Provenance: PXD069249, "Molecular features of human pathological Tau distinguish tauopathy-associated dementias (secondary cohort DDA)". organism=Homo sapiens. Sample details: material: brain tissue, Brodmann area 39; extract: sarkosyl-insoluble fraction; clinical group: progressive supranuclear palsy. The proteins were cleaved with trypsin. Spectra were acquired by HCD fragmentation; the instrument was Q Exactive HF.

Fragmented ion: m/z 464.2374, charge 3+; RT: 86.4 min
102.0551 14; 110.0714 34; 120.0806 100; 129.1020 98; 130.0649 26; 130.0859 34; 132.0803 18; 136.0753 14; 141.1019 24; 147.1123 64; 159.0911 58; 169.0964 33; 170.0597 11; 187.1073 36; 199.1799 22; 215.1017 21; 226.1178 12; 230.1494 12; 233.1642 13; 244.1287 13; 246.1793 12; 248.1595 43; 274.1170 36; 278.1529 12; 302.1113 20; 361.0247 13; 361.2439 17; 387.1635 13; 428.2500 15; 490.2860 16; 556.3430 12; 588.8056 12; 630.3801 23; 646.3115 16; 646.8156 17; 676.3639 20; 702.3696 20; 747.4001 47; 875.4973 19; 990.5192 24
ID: VDWDKAWEITK
Assignment confidence: 0.99
Formula: C65H95N15O19 | Theoretical neutral mass: 1389.6929 Da | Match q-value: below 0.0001 | From protein: Glycogen phosphorylase, brain form (PYGB, P11216) | Order taken from the database: none
Matched peaks:
- E immonium, 102.06
- y1-H2O+, 129.10
- y1-NH3+, 130.09
- y1+, 147.11
- W immonium, 159.09
- a2+, 187.11
- b2+, 215.10
- y2-H2O+, 230.15
- internal DK, 244.13
- y2+, 248.16
- internal DW-CO, 274.12
- internal DW, 302.11
- y3+, 361.24
- internal AWE, 387.16
- y4+, 490.29
- y9++, 588.81
- y10++, 646.31
- y10++ isotope, 646.82
- y5+, 676.36
- y6+, 747.40
- y7+, 875.50
- y8+, 990.52